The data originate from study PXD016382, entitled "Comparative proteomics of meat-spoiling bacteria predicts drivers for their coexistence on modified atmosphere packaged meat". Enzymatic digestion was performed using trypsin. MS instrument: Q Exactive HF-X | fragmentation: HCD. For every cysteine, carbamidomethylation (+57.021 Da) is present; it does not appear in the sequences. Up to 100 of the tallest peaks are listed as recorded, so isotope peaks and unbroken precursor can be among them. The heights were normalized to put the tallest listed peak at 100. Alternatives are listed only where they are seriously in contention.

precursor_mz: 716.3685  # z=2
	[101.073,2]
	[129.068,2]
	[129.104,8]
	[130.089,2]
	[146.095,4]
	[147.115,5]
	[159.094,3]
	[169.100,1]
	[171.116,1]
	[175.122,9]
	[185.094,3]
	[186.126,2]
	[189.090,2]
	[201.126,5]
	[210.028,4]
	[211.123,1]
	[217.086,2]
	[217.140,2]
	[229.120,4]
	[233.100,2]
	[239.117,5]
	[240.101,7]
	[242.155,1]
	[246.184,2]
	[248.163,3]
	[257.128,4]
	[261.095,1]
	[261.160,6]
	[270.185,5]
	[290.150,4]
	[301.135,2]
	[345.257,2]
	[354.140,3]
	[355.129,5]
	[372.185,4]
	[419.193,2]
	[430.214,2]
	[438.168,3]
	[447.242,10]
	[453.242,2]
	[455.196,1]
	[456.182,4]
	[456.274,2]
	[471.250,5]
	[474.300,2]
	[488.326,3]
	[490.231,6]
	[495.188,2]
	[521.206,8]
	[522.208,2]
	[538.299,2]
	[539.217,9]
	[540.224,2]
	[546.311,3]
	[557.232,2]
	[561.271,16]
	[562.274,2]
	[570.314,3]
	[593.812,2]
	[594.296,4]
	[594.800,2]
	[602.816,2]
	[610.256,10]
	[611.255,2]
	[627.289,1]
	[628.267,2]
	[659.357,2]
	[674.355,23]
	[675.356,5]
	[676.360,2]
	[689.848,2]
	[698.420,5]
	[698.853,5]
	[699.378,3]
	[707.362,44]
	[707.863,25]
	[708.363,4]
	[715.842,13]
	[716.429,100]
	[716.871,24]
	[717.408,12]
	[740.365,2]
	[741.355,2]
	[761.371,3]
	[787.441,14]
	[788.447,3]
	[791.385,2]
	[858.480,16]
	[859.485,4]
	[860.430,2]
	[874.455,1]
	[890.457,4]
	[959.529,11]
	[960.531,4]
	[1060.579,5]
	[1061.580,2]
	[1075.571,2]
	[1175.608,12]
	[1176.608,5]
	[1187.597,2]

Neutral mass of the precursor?
The calculation (m/z − 1.00728) × 2 returns 1430.722 Da.

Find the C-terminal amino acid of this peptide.
R = arginine.

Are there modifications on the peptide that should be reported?
No modifications to list.

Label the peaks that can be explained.
175.122 y1 +R | 290.150 y2 +D | 419.193 y3 +E | 490.231 y4 +A | 561.271 y5 +A | 674.355 y6 +I | 787.441 y7 +I | 858.480 y8 +A | 959.529 y9 +T | 1060.579 y10 +T | 1175.608 y11 +D | 257.128 b2 +QQ | 239.117 b2-H2O | 240.101 b2-NH3 | 355.129 b3-NH3 | 455.196 b4-H2O | 456.182 b4-NH3 | 557.232 b5-NH3 | 627.289 b6-H2O | 628.267 b6-NH3 | 740.365 b7-H2O | 741.355 b7-NH3 | 101.073 a1 | 707.362 precursor-H2O++ | 189.090 int(DT-CO) | 217.086 int(DT) | 562.274 y5 isotope | 675.356 y6 isotope | 707.863 precursor-H2O++ isotope | 708.363 precursor-H2O++ 2nd isotope | 788.447 y7 isotope | 859.485 y8 isotope | 960.531 y9 isotope | 1061.580 y10 isotope | 1176.608 y11 isotope

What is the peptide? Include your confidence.
QQDTTAIIAAEDR
ID confidence: 99%
Probable co-eluting peptide: DLEGKVDAEEVTK, charge 2, m/z 716.87; its peaks: 147.115 y1 | 229.120 b2 | 248.163 y2 | 676.360 y6 | 791.385 y7 | 890.457 y8 | 1075.571 y10